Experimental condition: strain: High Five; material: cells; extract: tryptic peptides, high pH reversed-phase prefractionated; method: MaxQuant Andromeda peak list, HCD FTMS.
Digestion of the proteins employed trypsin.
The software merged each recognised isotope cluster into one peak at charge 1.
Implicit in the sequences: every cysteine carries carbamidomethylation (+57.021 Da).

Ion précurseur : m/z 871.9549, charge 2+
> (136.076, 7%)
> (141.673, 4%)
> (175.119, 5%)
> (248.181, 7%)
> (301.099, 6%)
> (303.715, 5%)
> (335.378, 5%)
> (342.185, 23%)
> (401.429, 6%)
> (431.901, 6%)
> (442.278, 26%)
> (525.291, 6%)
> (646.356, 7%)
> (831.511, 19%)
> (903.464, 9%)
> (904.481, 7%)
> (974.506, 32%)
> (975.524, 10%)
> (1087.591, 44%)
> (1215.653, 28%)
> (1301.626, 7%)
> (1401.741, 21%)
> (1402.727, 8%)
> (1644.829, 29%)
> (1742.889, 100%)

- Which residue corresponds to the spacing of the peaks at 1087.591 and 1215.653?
  Difference 128.062, in line with glutamine (Q) (residue mass 128.059).

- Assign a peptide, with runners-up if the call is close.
  MPLWQLAQEAGPFVR
Assignment confidence: very high, 99%
Could also be: n/a

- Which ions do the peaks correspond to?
  175.119	y1
646.356	y6
903.464	y8
974.506	y9
1087.591	y10
1215.653	y11
1401.741	y12
342.185	b3

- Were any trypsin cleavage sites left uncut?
  No, none.

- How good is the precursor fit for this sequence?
  m/z (calc) = 871.9560; error = -1.2 ppm.

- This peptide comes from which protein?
  SFRICE_003530 (LOC118262696, A0A2H1V8H9, Spodoptera frugiperda), residues 43 to 57 (not unique: other genes encoding it, 2).